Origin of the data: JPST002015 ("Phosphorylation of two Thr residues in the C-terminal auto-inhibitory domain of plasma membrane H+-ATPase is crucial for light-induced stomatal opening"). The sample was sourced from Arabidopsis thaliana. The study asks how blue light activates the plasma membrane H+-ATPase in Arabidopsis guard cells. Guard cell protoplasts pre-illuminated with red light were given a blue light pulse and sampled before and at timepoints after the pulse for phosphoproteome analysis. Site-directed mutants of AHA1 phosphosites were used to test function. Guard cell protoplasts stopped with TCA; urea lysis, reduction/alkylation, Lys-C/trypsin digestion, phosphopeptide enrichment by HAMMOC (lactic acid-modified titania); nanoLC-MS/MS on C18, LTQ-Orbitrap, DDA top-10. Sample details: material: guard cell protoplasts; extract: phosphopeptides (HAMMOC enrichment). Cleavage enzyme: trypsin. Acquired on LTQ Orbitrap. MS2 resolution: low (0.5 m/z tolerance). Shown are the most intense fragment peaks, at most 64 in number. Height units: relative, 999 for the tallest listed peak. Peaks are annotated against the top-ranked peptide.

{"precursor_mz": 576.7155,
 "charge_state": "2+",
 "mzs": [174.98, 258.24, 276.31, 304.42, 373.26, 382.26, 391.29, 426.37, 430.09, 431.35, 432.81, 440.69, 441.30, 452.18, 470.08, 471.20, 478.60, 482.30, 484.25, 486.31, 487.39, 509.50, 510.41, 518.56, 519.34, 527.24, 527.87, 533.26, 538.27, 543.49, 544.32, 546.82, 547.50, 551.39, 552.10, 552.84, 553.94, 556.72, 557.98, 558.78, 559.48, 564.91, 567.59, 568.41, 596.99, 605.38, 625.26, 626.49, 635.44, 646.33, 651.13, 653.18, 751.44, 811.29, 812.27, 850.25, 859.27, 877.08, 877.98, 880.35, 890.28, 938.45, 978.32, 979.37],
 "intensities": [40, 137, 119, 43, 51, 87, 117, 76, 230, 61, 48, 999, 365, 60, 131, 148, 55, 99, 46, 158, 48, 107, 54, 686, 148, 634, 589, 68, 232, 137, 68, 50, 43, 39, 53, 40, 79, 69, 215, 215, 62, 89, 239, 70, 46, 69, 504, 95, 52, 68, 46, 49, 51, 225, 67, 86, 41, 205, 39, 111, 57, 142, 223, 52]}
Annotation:
| m/z | ion |
|---|---|
| 440.69 | y7-H3PO4++ |
| 527.24 | precursor-H3PO4++ |
| 625.26 | y5 |
| 567.59 | precursor-H2O++ |
| 538.27 | y4 |
| 430.09 | b4-H3PO4 |
| 811.29 | y6 |
| 978.32 | y7 |
| 877.08 | b7 |
| 258.24 | y2-H2O |
| 276.31 | y2 |
| 391.29 | y3 |
| 880.35 | y7-H3PO4 |
| 533.26 | y8++ |
| 812.27 | y6 iso1 |
| 979.37 | y7 iso1 |
| 373.26 | y3-H2O |
| 484.25 | y8-H3PO4++ |
| 859.27 | b7-H2O |
| 174.98 | b2 |
| 877.98 | b7 iso1 |
Best hit: SSS[Phospho]WSFDEK
Match confidence: almost certain
Could also be: none found
PTMs: phosphorylation on S3 | Elemental formula: C47H66N11O21P | Theoretical neutral mass: 1151.4172 Da | Share of listed intensity explained: 47% | Bond coverage: 7 of 8 | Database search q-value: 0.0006 | Observed mass: 1151.416 Da